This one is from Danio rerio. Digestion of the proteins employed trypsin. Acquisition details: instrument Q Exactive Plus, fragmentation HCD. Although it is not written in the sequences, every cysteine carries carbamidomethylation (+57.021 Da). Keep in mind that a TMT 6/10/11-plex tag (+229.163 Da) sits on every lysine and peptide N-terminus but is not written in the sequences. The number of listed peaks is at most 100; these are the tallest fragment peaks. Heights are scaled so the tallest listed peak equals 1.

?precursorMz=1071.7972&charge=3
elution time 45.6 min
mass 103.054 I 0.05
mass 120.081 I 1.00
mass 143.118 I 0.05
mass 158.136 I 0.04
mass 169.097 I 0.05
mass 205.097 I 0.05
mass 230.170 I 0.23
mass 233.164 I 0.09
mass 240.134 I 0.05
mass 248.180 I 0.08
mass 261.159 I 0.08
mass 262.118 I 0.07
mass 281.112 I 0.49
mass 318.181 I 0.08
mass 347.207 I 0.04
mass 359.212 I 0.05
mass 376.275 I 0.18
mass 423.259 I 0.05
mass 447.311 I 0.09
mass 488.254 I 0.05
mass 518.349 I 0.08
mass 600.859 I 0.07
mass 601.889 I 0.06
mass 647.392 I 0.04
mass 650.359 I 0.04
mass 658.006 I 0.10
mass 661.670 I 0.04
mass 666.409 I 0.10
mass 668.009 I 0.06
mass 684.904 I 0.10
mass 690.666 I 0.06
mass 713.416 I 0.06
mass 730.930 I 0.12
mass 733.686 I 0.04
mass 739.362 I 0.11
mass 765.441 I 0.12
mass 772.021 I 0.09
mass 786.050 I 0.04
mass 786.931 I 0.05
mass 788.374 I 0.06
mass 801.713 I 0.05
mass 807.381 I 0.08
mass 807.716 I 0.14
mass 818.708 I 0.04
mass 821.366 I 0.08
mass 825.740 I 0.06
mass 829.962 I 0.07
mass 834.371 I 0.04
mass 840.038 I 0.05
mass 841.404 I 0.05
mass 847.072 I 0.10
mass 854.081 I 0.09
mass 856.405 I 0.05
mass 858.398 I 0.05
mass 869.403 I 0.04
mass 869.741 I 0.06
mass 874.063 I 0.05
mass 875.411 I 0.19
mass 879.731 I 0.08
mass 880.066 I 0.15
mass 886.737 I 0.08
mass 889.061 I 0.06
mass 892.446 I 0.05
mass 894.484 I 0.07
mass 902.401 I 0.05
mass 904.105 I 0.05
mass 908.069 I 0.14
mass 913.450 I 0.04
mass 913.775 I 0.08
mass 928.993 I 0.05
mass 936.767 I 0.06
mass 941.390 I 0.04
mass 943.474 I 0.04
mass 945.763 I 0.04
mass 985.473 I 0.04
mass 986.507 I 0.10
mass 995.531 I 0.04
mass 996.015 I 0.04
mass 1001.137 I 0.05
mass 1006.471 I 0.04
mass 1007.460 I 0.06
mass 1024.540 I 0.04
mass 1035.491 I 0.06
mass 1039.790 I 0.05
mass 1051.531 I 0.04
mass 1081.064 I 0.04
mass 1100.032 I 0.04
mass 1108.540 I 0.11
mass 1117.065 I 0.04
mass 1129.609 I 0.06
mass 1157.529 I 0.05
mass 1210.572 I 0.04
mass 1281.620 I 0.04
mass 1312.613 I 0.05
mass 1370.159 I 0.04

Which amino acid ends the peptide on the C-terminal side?
Aspartate, D.

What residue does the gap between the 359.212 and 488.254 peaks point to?
The gap amounts to 129.042; the matching residue is glutamate (E) at residue mass 129.043.

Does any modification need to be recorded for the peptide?
Yes, the peptide has phosphorylation on S7, phosphorylation on S10 and oxidation on M14.

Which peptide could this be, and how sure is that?
EEKKEES(+79.97)EES(+79.97)DEDM(+15.99)GFGLFD
Probability: 0.99

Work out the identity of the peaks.
y(2) 281.112, b(1) 359.212, b(2) 488.254, b(3)^2+ 423.259, b(4)^2+ 601.889, b(5)^2+ 666.409, b(6)^2+ 730.930, b(9)^2+ 943.474, b(7)-H3PO4^2+ 765.441, b(8)-H3PO4^2+ 829.962, b(9)-H3PO4^2+ 894.484, b(11)-H3PO4^2+ 1035.491, b(13)-H3PO4^2+ 1157.529, int(GFG) 262.118, int(FGL) 318.181, F immonium 120.081, tag ion 230.170

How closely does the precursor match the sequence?
The error is +1.7 ppm, given a calculated m/z of 1071.7953.

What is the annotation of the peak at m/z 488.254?
The ion observed at m/z 488.254 is b(2). It represents the first 2 residues (EE), charge 1+.